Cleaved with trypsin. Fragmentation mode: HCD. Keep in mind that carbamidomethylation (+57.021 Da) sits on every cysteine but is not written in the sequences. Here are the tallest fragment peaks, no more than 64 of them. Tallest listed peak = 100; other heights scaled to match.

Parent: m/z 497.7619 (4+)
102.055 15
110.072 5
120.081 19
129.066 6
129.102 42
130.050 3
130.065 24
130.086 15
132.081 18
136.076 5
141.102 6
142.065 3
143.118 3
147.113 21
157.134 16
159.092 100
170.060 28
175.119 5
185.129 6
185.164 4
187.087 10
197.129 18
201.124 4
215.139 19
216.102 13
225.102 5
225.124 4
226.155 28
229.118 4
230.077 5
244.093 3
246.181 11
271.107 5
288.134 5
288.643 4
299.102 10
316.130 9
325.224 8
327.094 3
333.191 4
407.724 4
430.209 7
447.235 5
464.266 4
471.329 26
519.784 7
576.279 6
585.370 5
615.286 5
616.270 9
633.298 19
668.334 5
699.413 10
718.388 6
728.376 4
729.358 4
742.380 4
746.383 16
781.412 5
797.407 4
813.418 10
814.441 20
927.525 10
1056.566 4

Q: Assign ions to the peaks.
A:
- W immonium, 159.092
- y1-H2O, 129.102
- int(PK), 226.155
- y4, 471.329
- y1, 147.113
- y7, 814.441
- F immonium, 120.081
- b6, 633.298
- b7, 746.383
- y1-NH3, 130.086
- E immonium, 102.055
- y2, 246.181
- y8, 927.525
- y6, 699.413
- int(WE), 316.130
- b6-NH3, 616.270
- int(PKV), 325.224
- b4-NH3, 430.209
- y9-H2O++, 519.784
- a7, 718.388
- b5, 576.279
- b4, 447.235
- y5, 585.370
- int(WE-CO), 288.134
- int(DN), 230.077
- b6-H2O, 615.286
- y7-NH3, 797.407
- y8++, 464.266
- int(ID-CO), 201.124
- b5++, 288.643
- b3, 333.191
- int(ID), 229.118
- b7-NH3, 729.358
- y7++, 407.724
- y9, 1056.566
- b7-H2O, 728.376
- int(NE), 244.093

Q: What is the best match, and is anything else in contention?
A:
- KGFNEGLWEIDNNPKVK 99%

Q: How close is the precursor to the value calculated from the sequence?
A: +1.1 ppm, based on a calculated m/z of 497.7614.

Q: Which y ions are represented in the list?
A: y1, y2, y4, y5, y6, y7, y8 and y9.

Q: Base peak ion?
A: m/z 159.092: W immonium, the immonium ion of tryptophan.